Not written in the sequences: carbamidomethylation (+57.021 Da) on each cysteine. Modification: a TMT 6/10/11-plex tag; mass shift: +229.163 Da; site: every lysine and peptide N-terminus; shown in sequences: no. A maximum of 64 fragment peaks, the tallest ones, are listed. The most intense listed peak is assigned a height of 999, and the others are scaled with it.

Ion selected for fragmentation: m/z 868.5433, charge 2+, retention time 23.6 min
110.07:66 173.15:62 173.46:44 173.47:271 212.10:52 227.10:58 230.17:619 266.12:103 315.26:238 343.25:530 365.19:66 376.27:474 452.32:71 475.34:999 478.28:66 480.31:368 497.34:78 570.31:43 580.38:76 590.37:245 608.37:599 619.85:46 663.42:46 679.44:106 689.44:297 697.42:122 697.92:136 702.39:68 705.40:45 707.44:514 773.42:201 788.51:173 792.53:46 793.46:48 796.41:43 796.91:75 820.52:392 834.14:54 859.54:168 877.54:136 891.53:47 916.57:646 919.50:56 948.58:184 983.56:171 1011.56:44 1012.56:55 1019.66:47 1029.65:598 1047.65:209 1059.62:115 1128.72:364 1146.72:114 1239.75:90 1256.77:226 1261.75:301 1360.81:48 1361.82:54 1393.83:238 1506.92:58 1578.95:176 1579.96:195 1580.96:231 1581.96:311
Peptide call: IHQVIGAVVDVK
Certainty: almost certain, 99%
Modified residues: only the fixed ones
Formula: C74[13C]8H140N18[15N]2O20
Precursor mass error: -2.4 ppm
Bond coverage: 11 of 11
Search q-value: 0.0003
From protein: ATP synthase subunit beta (CTHT_0006240, G0RYC9)
Residues: 55-66
Organism: Chaetomium thermophilum
Order not fixed by the main ion series: none
Fragment matches: 475.34 [y(2)]; 916.57 [y(7)]; 230.17 [whole tag]; 608.37 [b(3)]; 1029.65 [y(8)]; 343.25 [b(1)]; 707.44 [b(4)]; 376.27 [y(1)]; 820.52 [b(5)]; 480.31 [b(2)]; 1128.72 [y(9)]; 1261.75 [b(10)]; 689.44 [y(4)]; 590.37 [y(3)]; 1393.83 [y(11)]; 315.26 [a(1)]; 1256.77 [y(10)]; 1047.65 [b(8)]; 948.58 [b(7)]; 788.51 [y(5)]; 859.54 [y(6)]; 697.92 [y(11) 2+ 13C]; 877.54 [b(6)]; 697.42 [y(11) 2+]; 1146.72 [b(9)]; 679.44 [a(4)]; 266.12 [int(HQ)]; 1239.75 [y(10)-NH3]; 580.38 [a(3)]; 452.32 [a(2)]; 110.07 [immonium H]; 478.28 [int(HQVI)]; 365.19 [int(HQV)]; 1361.82 [b(11) 13C]; 1360.81 [b(11)]; 1019.66 [a(8)]; 792.53 [a(5)]

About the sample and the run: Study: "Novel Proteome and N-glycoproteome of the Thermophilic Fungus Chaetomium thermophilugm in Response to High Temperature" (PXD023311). The sample under study is from Thermochaetoides thermophila. Sample conditions: strain: CGMCC 3.17990; material: mycelium; medium: CCM medium; time: 3 days growth; temperature: 30, 50 and 55 °C mixed in one TMT set; fraction: 4. The digest was prepared with trypsin. Fragmentation: HCD; instrument: Q Exactive Plus.